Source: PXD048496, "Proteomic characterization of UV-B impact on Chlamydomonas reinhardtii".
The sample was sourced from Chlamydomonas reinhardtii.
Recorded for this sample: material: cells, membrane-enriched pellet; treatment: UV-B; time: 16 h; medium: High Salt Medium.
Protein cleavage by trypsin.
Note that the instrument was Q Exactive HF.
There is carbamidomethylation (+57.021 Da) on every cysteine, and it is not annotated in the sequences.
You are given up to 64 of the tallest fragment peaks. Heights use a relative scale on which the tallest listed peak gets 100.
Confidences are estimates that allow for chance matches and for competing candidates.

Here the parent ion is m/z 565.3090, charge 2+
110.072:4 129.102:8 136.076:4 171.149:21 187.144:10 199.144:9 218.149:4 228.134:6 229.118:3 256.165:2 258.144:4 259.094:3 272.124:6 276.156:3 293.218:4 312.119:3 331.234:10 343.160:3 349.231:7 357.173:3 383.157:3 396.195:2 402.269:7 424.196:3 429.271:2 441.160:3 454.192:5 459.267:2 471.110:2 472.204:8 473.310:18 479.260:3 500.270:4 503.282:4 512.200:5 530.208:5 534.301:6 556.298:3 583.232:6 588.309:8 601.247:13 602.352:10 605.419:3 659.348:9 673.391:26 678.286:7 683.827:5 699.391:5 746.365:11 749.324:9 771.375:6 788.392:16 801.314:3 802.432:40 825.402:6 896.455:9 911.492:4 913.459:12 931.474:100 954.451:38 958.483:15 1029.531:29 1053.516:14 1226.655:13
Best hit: VVEEAEAALAK (99%)
Elemental formula: C49H84N12O18
Intensity explained: 46%
Cleavages seen: 8 of 10
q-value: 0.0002
Species: Chlamydomonas reinhardtii
Measured neutral mass: 1128.603 Da
Explained peaks:
y2: 218.15
y3: 331.23
y4: 402.27
y5: 473.31
y6: 602.35
y7: 673.39
y8: 802.43
y9: 931.47
b2: 199.14
y1-H2O: 129.10
y9-H2O: 913.46
a2: 171.15
p-H2O^2: 556.30
internal VE: 229.12
internal AAL: 256.17
internal EE: 259.09
internal AEA: 272.12
internal AEAA: 343.16